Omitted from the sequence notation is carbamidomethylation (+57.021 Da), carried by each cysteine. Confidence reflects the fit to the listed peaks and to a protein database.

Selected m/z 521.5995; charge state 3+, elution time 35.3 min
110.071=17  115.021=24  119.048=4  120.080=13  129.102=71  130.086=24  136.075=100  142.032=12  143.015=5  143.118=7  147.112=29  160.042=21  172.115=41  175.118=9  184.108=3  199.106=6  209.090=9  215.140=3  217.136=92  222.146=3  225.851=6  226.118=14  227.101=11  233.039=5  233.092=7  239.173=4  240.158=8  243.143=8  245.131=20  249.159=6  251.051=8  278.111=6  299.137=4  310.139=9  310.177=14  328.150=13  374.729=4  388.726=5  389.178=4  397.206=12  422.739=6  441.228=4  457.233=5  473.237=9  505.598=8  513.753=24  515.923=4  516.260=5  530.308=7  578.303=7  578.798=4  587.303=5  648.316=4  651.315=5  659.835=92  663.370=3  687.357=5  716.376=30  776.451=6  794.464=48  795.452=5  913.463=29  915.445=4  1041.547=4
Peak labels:
ion	m/z
y1 +K	147.112
y2 +Y	310.177
y3 +Y	473.237
y7	913.463
y7^2	457.233
y8 +K	1041.547
y9^2 +N	578.303
y10^2 +Y	659.835
y11^2 +I	716.376
b2 +MI	245.131
y1-18	129.102
y1-17	130.086
y10-17^2	651.315
a2	217.136
precursor-17^3	515.923
int PE-28	199.106
int PE-18	209.090
int TI	215.140
int PE	227.101
int NK	243.143
int YN	278.111
int PET-18	310.139
int PET	328.150
imm(Y)	136.075
precursor-17^3 iso1	516.260
Best match: MIYNKPETIYYK
Probability correct: 99%
Alternative assignments: none in contention
Mods: none; Calculated mass: 1561.7851 Da; Precursor error: -5.4 ppm; Share of listed intensity explained: 61%; Cleavages seen: 8 of 11; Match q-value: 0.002; Protein match: Bromodomain-containing protein 7 (BRD7, Q9NPI1); Taxon: Homo sapiens; Termini: one end was not made by the enzyme; Stretches of unproven order: P6-I9

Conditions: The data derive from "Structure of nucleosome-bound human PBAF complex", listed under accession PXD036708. Sampled organism(s): Homo sapiens. Sample details: strain: Expi293F; material: purified recombinant PBAF complex bound to acetylated nucleosome; treatment: DSS cross-linking with ADP-BeF3. Protease: trypsin. Spectra from Q Exactive, fragmentation method HCD.